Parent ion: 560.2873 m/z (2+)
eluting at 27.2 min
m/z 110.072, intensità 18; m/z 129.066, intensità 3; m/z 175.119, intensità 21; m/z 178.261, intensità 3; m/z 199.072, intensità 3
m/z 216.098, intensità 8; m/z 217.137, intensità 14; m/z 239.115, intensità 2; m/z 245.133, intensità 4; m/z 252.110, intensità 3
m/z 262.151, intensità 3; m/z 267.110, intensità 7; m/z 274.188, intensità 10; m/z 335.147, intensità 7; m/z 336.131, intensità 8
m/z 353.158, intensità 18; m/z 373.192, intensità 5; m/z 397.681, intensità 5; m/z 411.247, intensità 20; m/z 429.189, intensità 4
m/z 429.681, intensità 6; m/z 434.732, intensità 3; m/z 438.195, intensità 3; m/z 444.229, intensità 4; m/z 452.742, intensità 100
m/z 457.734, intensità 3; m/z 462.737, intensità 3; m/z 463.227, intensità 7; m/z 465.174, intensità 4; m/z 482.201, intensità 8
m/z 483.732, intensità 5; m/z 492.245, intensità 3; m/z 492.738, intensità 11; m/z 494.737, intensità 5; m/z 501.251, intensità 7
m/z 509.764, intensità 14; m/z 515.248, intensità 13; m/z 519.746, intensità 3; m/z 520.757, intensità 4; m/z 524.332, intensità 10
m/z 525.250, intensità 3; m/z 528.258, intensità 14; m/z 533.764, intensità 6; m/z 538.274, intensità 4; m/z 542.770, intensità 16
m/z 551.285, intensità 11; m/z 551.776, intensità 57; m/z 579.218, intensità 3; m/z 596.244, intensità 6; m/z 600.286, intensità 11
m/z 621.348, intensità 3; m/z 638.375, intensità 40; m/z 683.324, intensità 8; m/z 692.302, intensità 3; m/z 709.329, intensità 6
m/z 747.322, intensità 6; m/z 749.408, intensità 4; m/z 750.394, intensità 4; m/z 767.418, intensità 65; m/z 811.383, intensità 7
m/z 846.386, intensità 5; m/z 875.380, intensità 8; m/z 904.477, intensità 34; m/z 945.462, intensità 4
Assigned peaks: y1 = 175.119, y2 = 274.188, y3 = 411.247, y4 = 524.332, y5 = 638.375, y6 = 767.418, y7 = 904.477, y7^2 = 452.742, y8^2 = 509.764, b2 = 216.098, b3 = 353.158, b4 = 482.201, b5 = 596.244, b6 = 709.329, b7 = 846.386, b8 = 945.462, y5-NH3 = 621.348, y6-H2O = 749.408, y6-NH3 = 750.394, y7-NH3^2 = 444.229, y8-NH3^2 = 501.251, b2-NH3 = 199.072, b3-H2O = 335.147, b3-NH3 = 336.131, b4-NH3 = 465.174, b5-NH3 = 579.218, b6-NH3 = 692.302, p-H2O^2 = 551.285, p-NH3^2 = 551.776, HE-CO internal = 239.115, NH internal = 252.110, HE internal = 267.110, imm(H) = 110.072
Match: TNHENIHVR
Assignment confidence: confident
Other candidates: none in contention
Mods: none
Chemical formula: C46H74N18O15
Theoretical neutral mass: 1118.5581 Da
Matched intensity: 73%
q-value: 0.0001
From protein: Probable phosphoketolase (RHE_CH03442, Q2K4N7)
Location: 711-719
Taxon: Rhizobium etli
Stretches of unproven order: none
Looks chimeric with: MLQM[+15.9949]HSNSR, 2+, precursor 560.26. Ions: b2 = 245.133, y2 = 262.151, b3 = 373.192, y4 = 463.227, y5 = 600.286, y6 = 747.322, y7 = 875.380

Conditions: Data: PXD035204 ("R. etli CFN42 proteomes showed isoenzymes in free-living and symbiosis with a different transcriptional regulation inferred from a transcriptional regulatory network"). In terms of species, the sample is from Rhizobium etli CFN 42. Conditions of this sample: strain: CFN42; material: free-living cells; setting: free-living culture; time: 6 h growth; medium: minimal medium with ammonium chloride and succinate. Proteins were digested with trypsin. Which instrument and fragmentation? LTQ and HCD.